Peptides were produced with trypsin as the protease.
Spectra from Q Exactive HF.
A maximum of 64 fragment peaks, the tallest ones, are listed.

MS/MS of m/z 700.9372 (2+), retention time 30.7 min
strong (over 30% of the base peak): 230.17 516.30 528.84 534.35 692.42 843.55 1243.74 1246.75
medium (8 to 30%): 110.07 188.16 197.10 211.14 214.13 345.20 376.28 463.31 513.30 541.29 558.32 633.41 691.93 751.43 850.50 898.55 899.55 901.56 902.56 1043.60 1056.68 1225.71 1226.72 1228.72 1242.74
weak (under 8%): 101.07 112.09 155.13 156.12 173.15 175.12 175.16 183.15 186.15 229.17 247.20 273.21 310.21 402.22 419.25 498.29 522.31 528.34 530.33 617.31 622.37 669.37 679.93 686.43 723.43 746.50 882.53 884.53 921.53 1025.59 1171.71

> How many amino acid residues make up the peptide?
Number of residues: 9.

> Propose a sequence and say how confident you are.
#1 [+229.1629]-DGRPLVASK[+229.1629], probability 99%

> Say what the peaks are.
  112.09 R-NH3 immonium
  183.15 PL-CO internal
  211.14 PL internal
  214.13 GR internal
  230.17 tag ion
  310.21 PLV internal
  345.20 b1
  376.28 y1
  402.22 b2
  463.31 y2
  513.30 b8 2+
  528.84 y8 2+
  530.33 a3
  534.35 y3
  541.29 b3-NH3
  558.32 b3
  633.41 y4
  691.93 prec-H2O 2+
  692.42 prec-NH3 2+
  746.50 y5
  751.43 b5-NH3
  843.55 y6
  850.50 b6-NH3
  921.53 b7-NH3
  1025.59 b8
  1056.68 y8

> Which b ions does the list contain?
b1, b2, b3 and b8.